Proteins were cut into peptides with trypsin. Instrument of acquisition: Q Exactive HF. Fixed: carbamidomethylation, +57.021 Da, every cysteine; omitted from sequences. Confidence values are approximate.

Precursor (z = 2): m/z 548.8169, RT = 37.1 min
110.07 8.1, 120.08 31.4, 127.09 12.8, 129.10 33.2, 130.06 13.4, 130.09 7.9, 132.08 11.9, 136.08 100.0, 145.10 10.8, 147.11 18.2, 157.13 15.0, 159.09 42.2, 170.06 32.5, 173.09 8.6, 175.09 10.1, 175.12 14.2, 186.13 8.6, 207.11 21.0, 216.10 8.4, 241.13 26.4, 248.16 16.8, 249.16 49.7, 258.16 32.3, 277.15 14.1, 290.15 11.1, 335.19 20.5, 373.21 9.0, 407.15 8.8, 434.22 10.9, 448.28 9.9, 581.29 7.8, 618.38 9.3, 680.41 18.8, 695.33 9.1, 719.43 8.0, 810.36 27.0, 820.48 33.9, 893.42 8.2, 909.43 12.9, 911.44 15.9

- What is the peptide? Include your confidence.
  YLTTAVITSK
Estimated confidence: 0.98

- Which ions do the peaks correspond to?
  y1 +K 147.11
y3 +TS 335.19
y4 +I 448.28
y6 +AV 618.38
y7 +T 719.43
y8 +T 820.48
b2 +YL 277.15
y1-H2O 129.10
y1-NH3 130.09
a2 249.16
int(TTAV) 373.21
imm(Y) 136.08
Apparently also in the isolation window: WVDNFGETK (2+, m/z 548.26): y2 248.16, y4 434.22, y5 581.29, y6 695.33, y7 810.36, y8 909.43